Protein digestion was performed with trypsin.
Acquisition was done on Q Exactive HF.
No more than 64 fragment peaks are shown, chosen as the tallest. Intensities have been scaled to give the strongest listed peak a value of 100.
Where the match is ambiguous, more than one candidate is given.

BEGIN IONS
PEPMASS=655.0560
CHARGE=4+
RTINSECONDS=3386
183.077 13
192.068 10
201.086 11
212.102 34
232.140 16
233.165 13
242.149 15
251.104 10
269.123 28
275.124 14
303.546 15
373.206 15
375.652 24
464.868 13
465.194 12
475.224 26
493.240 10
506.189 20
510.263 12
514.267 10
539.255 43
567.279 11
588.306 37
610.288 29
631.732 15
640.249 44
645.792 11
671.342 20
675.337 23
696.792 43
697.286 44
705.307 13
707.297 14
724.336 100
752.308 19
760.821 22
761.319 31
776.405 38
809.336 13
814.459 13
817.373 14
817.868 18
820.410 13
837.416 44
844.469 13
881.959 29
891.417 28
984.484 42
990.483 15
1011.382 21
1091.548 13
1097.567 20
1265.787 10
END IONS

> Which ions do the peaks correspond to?
y4 539.255
y5 610.288
y6 724.336
y7 837.416
y8 984.484
y9 1097.567
b2 275.124
b6++ 375.652
b8 1011.382
b8++ 506.189
b11++ 640.249
b12++ 696.792
b12+++ 464.868
b13++ 760.821
b14++ 817.373
y6-NH3 707.297
b11-NH3++ 631.732
b13-NH3++ 752.308
int NP 212.102
int LQ 242.149
int NPG 269.123
int PGNLQ 510.263
b13++ 13C 761.319
b14++ 13C 817.868

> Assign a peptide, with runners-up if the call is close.
HHVM[Oxidation]NDM[Oxidation]NPGNLQLFINAYNSR (99%)